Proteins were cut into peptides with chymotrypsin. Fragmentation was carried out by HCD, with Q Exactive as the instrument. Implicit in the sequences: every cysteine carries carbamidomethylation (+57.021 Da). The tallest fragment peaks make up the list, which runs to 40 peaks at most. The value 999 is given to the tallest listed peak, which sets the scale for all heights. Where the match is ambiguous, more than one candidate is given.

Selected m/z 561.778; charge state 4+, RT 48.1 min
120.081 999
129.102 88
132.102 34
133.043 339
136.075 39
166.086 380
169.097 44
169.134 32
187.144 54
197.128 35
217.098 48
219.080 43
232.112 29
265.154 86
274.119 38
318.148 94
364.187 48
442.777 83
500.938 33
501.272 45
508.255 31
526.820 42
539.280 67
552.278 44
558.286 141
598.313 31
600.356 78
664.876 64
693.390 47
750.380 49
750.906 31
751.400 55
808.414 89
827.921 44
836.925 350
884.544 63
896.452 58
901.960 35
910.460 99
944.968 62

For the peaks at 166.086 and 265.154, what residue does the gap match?
gap=99.068; residue=valine (V); residue mass=99.068

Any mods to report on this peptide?
None to report.

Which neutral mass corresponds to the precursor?
It comes to 2243.083 Da, via (m/z − 1.00728) × 4.

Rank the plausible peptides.
RKFPAGKVPAFEGDDGFCVF
Probability correct: 0.99

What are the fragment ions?
F immonium = 120.08; y1 = 166.09; b16^2 = 836.93; C(cam) immonium = 133.04; b16^3 = 558.29; b17^2 = 910.46; b15^2 = 808.41; y2 = 265.15; b8^2 = 442.78; b5 = 600.36; b15^3 = 539.28; b12^2 = 664.88; b8 = 884.54; b14^2+i = 751.40; b13^2 = 693.39; b14^3+i = 501.27; int PA = 169.10; b16-H2O^2 = 827.92; b10^2 = 526.82; int VP = 197.13; b14^3 = 500.94; int VP-CO = 169.13; b14^2 = 750.91

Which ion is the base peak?
Assignment for m/z 120.081: F immonium, i.e. the immonium ion of phenylalanine.

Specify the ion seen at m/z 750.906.
You are looking at b14^2 at m/z 750.906, which corresponds to the first 14 residues (RKFPAGKVPAFEGD), charge 2+.